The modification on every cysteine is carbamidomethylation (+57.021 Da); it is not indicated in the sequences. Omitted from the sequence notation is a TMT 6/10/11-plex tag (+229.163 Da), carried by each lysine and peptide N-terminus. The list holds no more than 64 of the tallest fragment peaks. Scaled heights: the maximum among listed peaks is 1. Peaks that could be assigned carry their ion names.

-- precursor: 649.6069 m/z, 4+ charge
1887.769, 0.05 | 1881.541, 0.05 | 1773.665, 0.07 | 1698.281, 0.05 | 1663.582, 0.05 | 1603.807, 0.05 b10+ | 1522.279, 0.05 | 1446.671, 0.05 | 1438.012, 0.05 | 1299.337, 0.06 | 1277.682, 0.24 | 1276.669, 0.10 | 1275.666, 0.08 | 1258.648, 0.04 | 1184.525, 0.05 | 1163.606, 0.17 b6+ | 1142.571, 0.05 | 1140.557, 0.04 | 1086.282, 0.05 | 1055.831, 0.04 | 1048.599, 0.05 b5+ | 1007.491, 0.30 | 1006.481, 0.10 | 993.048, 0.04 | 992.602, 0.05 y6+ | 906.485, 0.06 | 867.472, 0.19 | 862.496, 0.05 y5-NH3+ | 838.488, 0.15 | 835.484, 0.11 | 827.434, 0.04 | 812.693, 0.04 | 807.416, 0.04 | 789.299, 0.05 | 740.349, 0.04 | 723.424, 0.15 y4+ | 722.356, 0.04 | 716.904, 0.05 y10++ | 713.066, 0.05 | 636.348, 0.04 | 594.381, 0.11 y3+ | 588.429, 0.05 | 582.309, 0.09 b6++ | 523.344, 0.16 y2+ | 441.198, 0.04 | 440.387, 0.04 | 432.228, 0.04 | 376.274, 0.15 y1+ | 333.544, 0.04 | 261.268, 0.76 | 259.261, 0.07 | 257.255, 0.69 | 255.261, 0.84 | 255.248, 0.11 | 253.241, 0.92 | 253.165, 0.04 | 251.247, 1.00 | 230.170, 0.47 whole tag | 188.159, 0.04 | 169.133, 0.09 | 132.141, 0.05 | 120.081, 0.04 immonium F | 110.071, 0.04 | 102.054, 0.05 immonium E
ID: KMENSDPVEDLREAFK 90%
Formula: C105[13C]12H190N25[15N]3O35S
Precursor error: +0.1 ppm
Share of listed intensity explained: 19%
Backbone bonds with an ion: 7 of 15
Order not shown by the fragments: K1-S5, P7-D10, L11-R12

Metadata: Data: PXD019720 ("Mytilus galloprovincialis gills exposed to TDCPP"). Sample: Mytilus galloprovincialis. Experimental condition: run type: fraction series; material: gills; mixed conditions: control, solvent control (acetone) and TDCPP 10 µg/L at 7 and 28 days; extract: high pH reversed-phase peptide fraction; fraction: fraction 5. enzyme=trypsin. What were the spectra measured on? LTQ Orbitrap Elite.